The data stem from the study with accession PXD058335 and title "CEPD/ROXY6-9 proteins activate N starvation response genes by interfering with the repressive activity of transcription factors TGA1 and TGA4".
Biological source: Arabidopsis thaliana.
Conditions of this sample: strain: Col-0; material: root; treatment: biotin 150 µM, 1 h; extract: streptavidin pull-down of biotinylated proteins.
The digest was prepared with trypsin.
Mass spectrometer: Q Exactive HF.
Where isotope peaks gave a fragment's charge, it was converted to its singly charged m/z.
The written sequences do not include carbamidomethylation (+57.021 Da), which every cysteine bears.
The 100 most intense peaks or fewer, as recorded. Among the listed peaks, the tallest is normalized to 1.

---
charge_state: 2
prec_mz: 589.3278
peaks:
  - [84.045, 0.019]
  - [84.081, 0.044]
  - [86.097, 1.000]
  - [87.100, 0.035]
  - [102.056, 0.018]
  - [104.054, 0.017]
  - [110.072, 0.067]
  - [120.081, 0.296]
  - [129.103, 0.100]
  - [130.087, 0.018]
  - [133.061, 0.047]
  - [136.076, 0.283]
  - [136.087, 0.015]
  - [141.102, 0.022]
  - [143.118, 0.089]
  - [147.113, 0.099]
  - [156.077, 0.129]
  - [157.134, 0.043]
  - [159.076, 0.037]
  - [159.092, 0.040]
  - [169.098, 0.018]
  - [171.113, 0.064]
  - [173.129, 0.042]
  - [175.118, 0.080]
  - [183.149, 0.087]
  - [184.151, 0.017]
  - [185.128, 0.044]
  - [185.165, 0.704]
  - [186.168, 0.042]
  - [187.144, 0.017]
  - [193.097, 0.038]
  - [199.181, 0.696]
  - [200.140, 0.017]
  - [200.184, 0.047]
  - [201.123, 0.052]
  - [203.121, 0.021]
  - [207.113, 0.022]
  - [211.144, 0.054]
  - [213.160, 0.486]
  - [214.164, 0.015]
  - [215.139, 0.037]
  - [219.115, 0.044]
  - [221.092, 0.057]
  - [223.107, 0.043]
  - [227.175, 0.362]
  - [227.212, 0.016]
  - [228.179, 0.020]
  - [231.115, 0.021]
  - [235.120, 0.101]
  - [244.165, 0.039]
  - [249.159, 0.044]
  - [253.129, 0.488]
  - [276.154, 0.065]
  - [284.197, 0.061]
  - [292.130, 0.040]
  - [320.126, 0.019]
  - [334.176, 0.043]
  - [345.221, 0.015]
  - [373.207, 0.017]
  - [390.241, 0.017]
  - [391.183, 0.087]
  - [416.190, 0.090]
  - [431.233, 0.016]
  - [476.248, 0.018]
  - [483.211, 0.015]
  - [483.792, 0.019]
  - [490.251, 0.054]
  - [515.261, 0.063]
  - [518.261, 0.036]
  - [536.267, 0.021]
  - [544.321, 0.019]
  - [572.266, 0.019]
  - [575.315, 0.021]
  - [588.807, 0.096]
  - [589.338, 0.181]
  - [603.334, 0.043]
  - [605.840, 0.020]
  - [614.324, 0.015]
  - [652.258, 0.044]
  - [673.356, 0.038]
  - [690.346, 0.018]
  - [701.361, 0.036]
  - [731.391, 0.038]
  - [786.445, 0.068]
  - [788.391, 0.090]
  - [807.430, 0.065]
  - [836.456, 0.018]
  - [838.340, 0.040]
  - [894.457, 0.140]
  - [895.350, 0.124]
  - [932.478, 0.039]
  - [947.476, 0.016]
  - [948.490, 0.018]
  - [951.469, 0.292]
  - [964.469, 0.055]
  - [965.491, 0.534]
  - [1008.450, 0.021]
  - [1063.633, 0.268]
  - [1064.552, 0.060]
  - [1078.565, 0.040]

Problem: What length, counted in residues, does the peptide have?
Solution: Number of residues: 11.

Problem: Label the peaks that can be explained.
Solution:
147.113 y1 +K
276.154 y2 +E
391.183 y3 +D
490.251 y4 +V
603.334 y5 +L
807.430 y7 +GF
894.457 y8 +S
965.491 y9 +A
213.160 b2 +VL
284.197 b3 +A
575.315 b6 +SGF
129.103 y1-H2O
130.087 y1-NH3
947.476 y9-H2O
185.165 a2
157.134 internal LA-CO
159.076 internal AS
185.128 internal LA
292.130 internal SGF
84.045 immonium E-H2O
84.081 immonium K-NH3
86.097 immonium L/I
102.056 immonium E
120.081 immonium F
87.100 immonium L/I isotope
186.168 a2 isotope
214.164 b2 isotope

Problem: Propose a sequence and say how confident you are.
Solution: VLASGFLVDEK
How sure: 0.99
Next best: nothing close

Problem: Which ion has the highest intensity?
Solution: The m/z 86.097 peak is immonium L/I, meaning the immonium ion of leucine or isoleucine.

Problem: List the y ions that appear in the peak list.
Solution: y1, y2, y3, y4, y5, y7, y8 and y9.

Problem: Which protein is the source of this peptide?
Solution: (thale cress) hypothetical protein (AT9943_LOCUS5729, A0A7G2E3M0), residues 754 to 764 (shared; other genes: 5).

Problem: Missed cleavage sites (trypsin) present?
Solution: No missed sites.